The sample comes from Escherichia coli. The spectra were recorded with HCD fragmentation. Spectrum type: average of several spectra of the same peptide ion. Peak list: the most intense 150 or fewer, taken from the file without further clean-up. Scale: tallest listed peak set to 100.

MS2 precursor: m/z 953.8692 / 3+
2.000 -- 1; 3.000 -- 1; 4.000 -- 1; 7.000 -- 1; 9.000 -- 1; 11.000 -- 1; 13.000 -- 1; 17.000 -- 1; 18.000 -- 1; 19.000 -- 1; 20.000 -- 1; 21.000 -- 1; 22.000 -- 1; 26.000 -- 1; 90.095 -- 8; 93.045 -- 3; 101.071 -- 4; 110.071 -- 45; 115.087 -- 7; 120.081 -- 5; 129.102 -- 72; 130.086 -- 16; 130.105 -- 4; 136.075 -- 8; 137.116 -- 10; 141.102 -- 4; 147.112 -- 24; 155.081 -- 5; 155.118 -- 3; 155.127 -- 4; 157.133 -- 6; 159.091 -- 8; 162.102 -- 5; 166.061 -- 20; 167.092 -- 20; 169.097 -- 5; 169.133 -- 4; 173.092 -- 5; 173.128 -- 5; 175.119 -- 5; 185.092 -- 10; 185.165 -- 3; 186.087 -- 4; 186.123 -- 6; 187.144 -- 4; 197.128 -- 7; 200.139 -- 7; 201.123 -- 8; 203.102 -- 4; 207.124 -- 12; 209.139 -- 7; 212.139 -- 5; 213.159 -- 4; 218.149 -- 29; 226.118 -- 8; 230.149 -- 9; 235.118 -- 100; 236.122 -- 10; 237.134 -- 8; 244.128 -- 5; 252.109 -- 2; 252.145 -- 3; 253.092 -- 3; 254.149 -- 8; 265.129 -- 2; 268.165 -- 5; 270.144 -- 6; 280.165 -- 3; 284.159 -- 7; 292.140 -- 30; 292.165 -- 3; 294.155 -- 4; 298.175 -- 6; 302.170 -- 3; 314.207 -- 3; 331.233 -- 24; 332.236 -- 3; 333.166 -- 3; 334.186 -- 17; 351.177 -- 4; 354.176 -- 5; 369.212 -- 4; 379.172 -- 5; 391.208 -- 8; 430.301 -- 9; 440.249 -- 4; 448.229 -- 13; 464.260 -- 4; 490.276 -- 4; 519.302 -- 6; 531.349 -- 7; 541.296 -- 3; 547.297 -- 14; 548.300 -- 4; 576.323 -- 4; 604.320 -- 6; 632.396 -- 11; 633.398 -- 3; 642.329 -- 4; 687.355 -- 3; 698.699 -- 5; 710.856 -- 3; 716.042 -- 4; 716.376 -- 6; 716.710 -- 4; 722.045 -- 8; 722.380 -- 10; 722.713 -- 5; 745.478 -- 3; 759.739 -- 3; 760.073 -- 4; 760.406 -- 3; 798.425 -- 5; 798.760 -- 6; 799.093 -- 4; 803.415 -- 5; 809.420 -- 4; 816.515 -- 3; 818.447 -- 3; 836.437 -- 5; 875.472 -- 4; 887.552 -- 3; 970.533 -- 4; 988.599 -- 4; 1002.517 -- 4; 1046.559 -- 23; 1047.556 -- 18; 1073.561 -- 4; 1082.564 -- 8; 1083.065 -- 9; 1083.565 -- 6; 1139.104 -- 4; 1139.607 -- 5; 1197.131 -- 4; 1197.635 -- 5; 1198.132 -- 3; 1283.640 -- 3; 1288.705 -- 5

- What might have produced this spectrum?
  PHVNVGTIGHVDHGK[+8.0142]TTLTAAITTVLAK (0.99)

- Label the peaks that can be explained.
  110.071 -> Imm-H, 129.102 -> y1-H2O, 130.086 -> y1-NH3, 130.105 -> y1-H2O M+1, 147.112 -> y1, 155.081 -> internal TA-H2O, 173.092 -> internal TA, 185.092 -> internal TT-H2O, 185.165 -> internal VL-CO, 200.139 -> y2-H2O, 201.123 -> y2-NH3, 203.102 -> internal TT, 207.124 -> a2, 209.139 -> internal HV-CO, 213.159 -> internal VL, 218.149 -> y2, 226.118 -> internal TAA-H2O, 235.118 -> b2, 236.122 -> b2 M+1, 237.134 -> internal HV, 244.128 -> internal TAA, 253.092 -> internal DH, 284.159 -> internal TTV-H2O, 294.155 -> internal GHV, 302.170 -> internal TTV, 314.207 -> y3-NH3, 331.233 -> y3, 332.236 -> y3 M+1, 334.186 -> b3, 351.177 -> internal HVN, 430.301 -> y4, 448.229 -> b4, 519.302 -> a5, 531.349 -> y5, 547.297 -> b5, 548.300 -> b5 M+1, 576.323 -> a6, 604.320 -> b6, 632.396 -> y6, 633.398 -> y6 M+1, 687.355 -> b7-H2O, 710.856 -> b14++, 745.478 -> y7, 816.515 -> y8, 818.447 -> b8, 875.472 -> b9, 887.552 -> y9, 988.599 -> y10